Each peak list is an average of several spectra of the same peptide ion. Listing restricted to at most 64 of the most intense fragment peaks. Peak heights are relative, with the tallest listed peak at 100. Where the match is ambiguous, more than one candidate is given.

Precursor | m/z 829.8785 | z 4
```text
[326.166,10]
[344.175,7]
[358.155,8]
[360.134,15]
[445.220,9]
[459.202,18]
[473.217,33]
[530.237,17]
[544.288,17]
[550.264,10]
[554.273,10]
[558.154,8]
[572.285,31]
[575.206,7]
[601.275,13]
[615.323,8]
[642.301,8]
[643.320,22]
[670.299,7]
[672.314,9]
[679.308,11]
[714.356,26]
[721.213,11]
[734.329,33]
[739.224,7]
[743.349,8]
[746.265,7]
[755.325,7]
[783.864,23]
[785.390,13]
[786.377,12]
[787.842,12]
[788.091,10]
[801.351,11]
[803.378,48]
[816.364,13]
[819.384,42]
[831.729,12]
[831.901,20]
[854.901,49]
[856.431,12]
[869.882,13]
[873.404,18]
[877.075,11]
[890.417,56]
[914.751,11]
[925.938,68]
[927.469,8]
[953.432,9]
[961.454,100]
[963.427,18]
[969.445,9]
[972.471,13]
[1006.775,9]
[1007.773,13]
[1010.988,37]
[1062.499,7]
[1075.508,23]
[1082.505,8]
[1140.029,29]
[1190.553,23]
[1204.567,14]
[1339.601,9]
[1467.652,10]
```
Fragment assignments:
y7 786.38
y8 +S 873.40
y9 +V 972.47
y16 2+ 801.35
y17 2+ +H 869.88
y22 2+ 1082.51
y24 2+ +PF 1204.57
y24 3+ 803.38
y28 3+ 914.75
b5 575.21
b8 +GGG 746.27
Best match: AVEC(cam)DGGGYPFGAVVVHGGGDDEVVSSSHNSVR
Posterior probability: 90%
Also possible: none close
Modifications: carbamidomethylation on C4
Molecular formula: C139H210N42O51S
Backbone bonds with an ion: 9 of 32
Order not shown by the fragments: A1-D5, P10-F11, G12-V16, G18-V24, S27-R33

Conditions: The specimen is from Zea mays. Fragmentation used: CID.